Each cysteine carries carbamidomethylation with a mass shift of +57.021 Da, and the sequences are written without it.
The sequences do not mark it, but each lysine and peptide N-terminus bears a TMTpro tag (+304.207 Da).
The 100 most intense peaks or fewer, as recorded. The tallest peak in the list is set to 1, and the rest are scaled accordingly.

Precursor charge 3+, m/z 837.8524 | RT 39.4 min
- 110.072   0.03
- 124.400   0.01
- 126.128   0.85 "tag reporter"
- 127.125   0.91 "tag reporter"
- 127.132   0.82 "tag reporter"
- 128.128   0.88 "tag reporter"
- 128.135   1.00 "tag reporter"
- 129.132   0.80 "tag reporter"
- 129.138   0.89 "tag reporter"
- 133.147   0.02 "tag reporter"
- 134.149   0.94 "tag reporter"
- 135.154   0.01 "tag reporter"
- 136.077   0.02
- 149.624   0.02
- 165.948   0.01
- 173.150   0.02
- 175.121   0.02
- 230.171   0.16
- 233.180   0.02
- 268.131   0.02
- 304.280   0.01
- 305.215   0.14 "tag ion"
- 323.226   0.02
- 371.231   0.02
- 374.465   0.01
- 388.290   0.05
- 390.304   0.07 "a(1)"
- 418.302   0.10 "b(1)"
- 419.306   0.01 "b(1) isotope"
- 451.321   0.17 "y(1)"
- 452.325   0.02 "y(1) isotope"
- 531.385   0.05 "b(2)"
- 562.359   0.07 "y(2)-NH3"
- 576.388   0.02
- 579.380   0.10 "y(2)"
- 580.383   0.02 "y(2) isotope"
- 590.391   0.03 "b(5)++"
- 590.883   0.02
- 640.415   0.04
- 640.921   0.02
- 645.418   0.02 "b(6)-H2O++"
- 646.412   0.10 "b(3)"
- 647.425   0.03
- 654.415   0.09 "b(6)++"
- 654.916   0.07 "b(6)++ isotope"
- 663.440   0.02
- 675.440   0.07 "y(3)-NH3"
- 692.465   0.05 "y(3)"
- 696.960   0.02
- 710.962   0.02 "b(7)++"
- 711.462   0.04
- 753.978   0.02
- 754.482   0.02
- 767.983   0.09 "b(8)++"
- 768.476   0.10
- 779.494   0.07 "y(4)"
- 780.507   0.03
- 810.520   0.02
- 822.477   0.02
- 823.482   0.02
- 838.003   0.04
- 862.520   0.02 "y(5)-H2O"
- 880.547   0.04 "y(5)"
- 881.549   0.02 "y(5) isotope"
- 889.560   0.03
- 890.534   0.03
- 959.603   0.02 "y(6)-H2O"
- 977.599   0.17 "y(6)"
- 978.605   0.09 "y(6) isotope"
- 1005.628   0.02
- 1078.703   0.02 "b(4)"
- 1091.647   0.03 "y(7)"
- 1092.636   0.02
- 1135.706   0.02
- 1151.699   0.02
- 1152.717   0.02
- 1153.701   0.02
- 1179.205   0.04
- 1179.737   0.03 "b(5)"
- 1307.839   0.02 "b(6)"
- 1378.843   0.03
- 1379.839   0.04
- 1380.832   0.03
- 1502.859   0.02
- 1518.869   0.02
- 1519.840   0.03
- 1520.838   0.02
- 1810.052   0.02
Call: IIDKTQLNPTSLQK
Reliability: 99%
Modifications: only the fixed ones | Formula: C94[13C]21H198N22[15N]6O32 | Calculated monoisotopic mass: 2510.5254 Da | Precursor mass error: +4.0 ppm | Observed mass: 2510.535 Da | Order not fixed by the main ion series: none

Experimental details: The sample was obtained from Mus musculus. Sample details: material: medial prefrontal cortex. The digest was prepared with trypsin. The spectra were recorded on Orbitrap Fusion Lumos.